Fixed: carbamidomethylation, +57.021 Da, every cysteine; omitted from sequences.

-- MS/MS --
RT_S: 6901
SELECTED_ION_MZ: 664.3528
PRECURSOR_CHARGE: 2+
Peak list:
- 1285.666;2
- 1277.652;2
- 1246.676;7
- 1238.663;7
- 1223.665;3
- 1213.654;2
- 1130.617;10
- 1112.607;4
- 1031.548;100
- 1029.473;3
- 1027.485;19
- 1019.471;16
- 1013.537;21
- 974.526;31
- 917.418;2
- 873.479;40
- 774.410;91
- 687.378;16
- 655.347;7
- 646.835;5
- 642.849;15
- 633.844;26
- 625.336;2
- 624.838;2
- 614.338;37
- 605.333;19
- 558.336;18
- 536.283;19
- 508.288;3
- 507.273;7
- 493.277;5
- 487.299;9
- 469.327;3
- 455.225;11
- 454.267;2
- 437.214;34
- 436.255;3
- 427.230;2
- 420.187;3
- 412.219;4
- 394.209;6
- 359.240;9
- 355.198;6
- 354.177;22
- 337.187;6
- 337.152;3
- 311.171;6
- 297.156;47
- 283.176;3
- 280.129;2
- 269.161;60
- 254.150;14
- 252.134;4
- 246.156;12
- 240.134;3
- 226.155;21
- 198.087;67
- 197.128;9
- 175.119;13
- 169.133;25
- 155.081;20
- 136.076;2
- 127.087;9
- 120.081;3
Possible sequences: {"[+43.0058]-GPVGTVSEAQLAR": "almost certain"}
Elemental formula: C55H94N18O20; Monoisotopic mass: 1326.6892 Da; Matched intensity: 78%; Bond coverage: 12 of 12; Protein: Myoferlin (MYOF, Q9NZM1); Taxon: Homo sapiens
Matched peaks:
ion	m/z
PV-CO internal	169.133
y1	175.119
PV internal	197.128
b2	198.087
y2	246.156
PVG internal	254.150
a3	269.161
b3	297.156
b4	354.177
PVGT internal	355.198
y3	359.240
a5	427.230
b5-H2O	437.214
PVGTV internal	454.267
b5	455.225
y4	487.299
y10-H2O 2+	507.273
b6-H2O	536.283
y5	558.336
y12-H2O 2+	605.333
y12 2+	614.338
parent-H2O 2+	655.347
y6	687.378
y7	774.410
y8	873.479
y9	974.526
y10-H2O	1013.537
y10	1031.548
y11-H2O	1112.607
y11	1130.617

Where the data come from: The sample was sourced from Homo sapiens. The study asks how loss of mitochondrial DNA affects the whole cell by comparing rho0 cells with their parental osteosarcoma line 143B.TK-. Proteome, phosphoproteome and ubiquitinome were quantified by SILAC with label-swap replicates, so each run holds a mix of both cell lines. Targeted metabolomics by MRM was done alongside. Sample conditions: material: cells; strain: 143B.TK- and its rho0 derivative (mixed); method: SILAC labelling, Q Exactive; silac mix: rho0 cells versus parental 143B.TK- cells. enzyme=trypsin. The spectra were recorded with HCD fragmentation.